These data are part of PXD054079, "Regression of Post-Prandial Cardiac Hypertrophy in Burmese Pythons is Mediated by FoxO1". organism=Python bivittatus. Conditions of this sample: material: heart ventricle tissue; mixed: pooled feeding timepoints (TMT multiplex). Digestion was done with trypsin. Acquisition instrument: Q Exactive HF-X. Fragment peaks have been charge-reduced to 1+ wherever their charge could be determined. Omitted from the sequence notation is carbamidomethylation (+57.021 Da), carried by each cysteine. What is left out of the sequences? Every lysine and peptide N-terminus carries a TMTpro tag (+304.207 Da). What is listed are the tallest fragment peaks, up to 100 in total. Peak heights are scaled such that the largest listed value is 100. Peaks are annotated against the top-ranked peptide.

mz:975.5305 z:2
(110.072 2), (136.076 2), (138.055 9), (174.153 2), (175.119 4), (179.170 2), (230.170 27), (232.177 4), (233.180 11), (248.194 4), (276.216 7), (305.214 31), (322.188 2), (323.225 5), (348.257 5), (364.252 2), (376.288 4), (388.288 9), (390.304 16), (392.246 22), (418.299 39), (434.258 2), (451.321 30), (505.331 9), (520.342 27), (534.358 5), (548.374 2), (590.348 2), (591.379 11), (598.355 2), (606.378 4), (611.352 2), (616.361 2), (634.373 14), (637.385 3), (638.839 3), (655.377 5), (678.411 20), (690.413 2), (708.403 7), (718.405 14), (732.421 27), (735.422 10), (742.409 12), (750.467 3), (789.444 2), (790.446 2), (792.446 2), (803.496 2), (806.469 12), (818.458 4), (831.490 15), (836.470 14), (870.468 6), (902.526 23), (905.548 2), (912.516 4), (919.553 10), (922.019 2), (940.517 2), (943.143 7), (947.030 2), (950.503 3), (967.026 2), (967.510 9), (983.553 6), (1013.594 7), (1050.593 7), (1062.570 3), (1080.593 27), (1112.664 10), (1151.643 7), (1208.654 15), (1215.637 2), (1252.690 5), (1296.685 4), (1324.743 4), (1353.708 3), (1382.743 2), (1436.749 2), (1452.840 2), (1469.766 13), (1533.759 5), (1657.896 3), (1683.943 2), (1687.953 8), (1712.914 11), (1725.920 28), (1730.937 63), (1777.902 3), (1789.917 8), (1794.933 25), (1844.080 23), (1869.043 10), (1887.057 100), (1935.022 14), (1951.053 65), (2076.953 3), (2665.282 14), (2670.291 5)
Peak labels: {"y1 +K": 451.321, "y2 +M[+15.9949]": 598.355, "y3 +G": 655.377, "y4 +S": 742.409, "y5 +Q": 870.468, "y6 +L": 983.553, "y8 +TM": 1215.637, "b1 +I": 418.299, "b2 +S": 505.331, "b3 +E": 634.373, "b4 +T": 735.422, "b5 +T": 836.470, "b6 +M": 967.510, "b7 +L": 1080.593, "b8 +Q": 1208.654, "y2-CH4SO": 534.358, "y3-CH4SO": 591.379, "y4-CH4SO": 678.411, "y5-CH4SO": 806.469, "y6-CH4SO": 919.553, "y7-CH4SO": 1050.593, "y8-CH4SO": 1151.643, "y9-CH4SO": 1252.690, "b3-H2O": 616.361, "b5-H2O": 818.458, "a1": 390.304, "a3": 606.378, "prec-NH3^2+": 967.026, "intact tag": 305.214}
Candidates, best first: {"ISETTMLQSGM[+15.9949]K": "99%"}
Modified residues: oxidation on M11; Elemental formula: C70[13C]14H146N16[15N]4O27S2; Precursor error: +0.3 ppm; Cleavages seen: 11 of 11; Stretches of unproven order: none